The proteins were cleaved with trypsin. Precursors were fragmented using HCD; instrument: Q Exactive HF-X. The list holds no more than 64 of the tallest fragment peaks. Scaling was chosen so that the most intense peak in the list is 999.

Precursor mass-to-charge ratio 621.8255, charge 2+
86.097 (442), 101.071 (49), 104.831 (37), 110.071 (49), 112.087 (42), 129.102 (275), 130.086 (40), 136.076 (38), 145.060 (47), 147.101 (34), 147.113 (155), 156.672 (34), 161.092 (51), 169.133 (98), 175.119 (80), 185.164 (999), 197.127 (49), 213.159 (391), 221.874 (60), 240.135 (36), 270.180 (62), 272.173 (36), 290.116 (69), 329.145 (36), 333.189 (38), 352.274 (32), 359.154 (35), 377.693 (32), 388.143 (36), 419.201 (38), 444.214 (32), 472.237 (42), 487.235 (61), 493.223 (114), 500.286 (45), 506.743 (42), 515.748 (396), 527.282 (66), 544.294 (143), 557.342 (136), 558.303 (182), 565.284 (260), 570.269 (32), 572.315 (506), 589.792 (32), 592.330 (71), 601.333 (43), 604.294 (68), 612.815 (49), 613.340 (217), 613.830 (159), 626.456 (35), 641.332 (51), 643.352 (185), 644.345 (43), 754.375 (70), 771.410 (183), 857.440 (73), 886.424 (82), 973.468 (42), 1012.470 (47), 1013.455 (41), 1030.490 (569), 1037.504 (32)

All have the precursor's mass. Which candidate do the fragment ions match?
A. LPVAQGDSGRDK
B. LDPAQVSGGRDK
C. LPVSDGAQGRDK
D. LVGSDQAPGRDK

Candidate D, LVGSDQAPGRDK. Matched ions (b and y): 2 for A, 2 for B, 2 for C and 12 for D.

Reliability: confident, 99%
Peak assignments: 147.11 -> y1, 572.32 -> y5, 643.35 -> y6, 771.41 -> y7, 973.47 -> y9, 487.24 -> y9(2+), 1030.49 -> y10, 515.75 -> y10(2+), 565.28 -> y11(2+), 213.16 -> b2, 270.18 -> b3, 472.24 -> b5, 129.10 -> y1-18, 130.09 -> y1-17, 377.69 -> y7-17(2+), 1012.47 -> y10-18, 1013.46 -> y10-17, 506.74 -> y10-18(2+), 185.16 -> a2, 612.82 -> p-18(2+), 145.06 -> internal GS, 359.15 -> internal VGSD, 388.14 -> internal GSDQ, 86.10 -> imm L/I, 101.07 -> imm Q, 112.09 -> imm R-17